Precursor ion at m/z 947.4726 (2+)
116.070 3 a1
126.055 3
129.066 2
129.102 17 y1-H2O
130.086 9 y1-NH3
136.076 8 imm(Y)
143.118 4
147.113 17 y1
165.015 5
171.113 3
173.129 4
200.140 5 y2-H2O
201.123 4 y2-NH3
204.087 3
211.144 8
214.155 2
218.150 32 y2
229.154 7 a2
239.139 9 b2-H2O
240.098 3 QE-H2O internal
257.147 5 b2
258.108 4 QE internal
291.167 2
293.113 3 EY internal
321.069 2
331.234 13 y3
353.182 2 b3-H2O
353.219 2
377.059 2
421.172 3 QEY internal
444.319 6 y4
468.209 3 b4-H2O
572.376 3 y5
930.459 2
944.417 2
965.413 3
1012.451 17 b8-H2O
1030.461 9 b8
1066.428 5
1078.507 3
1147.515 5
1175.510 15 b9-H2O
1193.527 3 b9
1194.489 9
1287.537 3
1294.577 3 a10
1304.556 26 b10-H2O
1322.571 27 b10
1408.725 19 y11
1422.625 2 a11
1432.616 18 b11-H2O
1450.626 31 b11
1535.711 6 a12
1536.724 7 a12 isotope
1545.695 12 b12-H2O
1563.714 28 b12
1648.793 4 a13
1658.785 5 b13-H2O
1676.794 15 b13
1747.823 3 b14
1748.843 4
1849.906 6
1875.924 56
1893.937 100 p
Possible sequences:
- [+42.0106]-TLNDMRQEYEQLIAK	highly likely
Mods: acetylation on the N-terminus
Precursor mass error: +0.2 ppm
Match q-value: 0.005
Organism: Homo sapiens
Measured neutral mass: 1892.931 Da
Residues whose order the peaks leave open: T1-L2, N3-D4, M5-E8

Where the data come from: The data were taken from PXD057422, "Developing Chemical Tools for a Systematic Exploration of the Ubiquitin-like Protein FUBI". The biological material was derived from Homo sapiens. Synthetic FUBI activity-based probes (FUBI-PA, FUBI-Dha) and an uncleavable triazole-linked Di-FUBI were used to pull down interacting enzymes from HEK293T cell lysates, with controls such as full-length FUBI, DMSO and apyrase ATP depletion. Sample conditions: strain: HEK293T; material: cell lysate pulldown; extract: neutravidin affinity pulldown. Protease: trypsin. The measurements were made on Orbitrap Exploris 480. Charge deconvolution was applied to those fragments whose charge was readable.